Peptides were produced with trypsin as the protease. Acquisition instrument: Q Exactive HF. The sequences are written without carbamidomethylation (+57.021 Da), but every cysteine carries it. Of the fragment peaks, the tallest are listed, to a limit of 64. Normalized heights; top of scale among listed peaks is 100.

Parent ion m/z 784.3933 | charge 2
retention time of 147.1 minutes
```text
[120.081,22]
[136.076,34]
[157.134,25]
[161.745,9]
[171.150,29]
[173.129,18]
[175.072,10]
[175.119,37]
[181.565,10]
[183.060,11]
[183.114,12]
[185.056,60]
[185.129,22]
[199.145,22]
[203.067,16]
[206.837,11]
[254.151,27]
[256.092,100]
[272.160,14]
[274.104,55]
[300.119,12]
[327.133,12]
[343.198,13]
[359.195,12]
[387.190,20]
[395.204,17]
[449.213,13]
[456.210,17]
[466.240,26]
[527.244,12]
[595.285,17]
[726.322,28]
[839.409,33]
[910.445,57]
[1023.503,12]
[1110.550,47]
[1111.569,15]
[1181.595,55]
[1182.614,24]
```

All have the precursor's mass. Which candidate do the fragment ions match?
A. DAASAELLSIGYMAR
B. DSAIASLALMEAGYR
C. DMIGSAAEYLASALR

Choice B, DSAIASLALMEAGYR. b and y ions matched: 1 for A, 12 for B and 1 for C.

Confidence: 0.99
Assignments: 136.076 immonium Y, 157.134 int AI-CO, 175.072 a2, 175.119 y1, 185.056 b2-H2O, 185.129 int AI, 203.067 b2, 254.151 int SAI-H2O, 256.092 b3-H2O, 272.160 int SAI, 274.104 b3, 343.198 int SAIA, 359.195 a4, 387.190 b4, 395.204 y3, 449.213 y4-NH3, 466.240 y4, 527.244 b6-H2O, 595.285 y5, 726.322 y6, 839.409 y7, 910.445 y8, 1110.550 y10, 1181.595 y11